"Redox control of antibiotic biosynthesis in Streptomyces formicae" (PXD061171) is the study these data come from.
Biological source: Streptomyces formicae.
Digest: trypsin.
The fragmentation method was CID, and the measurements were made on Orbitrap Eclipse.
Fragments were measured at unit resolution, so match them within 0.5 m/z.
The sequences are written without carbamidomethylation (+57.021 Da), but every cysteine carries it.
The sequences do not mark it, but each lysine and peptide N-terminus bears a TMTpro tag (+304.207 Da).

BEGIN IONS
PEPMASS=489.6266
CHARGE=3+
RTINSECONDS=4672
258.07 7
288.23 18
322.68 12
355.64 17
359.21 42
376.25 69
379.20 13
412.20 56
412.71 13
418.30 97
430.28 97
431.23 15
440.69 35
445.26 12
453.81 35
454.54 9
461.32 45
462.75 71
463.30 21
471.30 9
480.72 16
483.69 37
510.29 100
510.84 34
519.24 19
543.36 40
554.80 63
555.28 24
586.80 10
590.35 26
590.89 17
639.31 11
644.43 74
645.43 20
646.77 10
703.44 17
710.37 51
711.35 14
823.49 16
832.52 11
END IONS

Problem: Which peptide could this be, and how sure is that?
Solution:
* GYGGAITLAALR - firm

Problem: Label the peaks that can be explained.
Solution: {"y2": 288.23, "y6++": 322.68, "y3": 359.21, "y7++": 379.20, "b6++": 412.20, "y4": 430.28, "y4 isotope": 431.23, "b7-H2O++": 453.81, "b7++": 462.75, "p-H2O+++": 483.69, "b8-H2O++": 510.29, "b8++": 519.24, "y5": 543.36, "b9++": 554.80, "b10++": 590.35, "b4": 639.31, "y6": 644.43, "y6 isotope": 645.43, "b11++": 646.77, "b5": 710.37, "b5 isotope": 711.35, "b6": 823.49}

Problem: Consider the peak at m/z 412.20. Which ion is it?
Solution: Ion: b6++. m/z: 412.20. Corresponds to the first 6 residues (GYGGAI), charge 2+.

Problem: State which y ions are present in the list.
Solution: y2, y3, y4, y5, y6 and y7.

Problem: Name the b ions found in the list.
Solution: b4, b5, b6, b7, b8, b9, b10 and b11.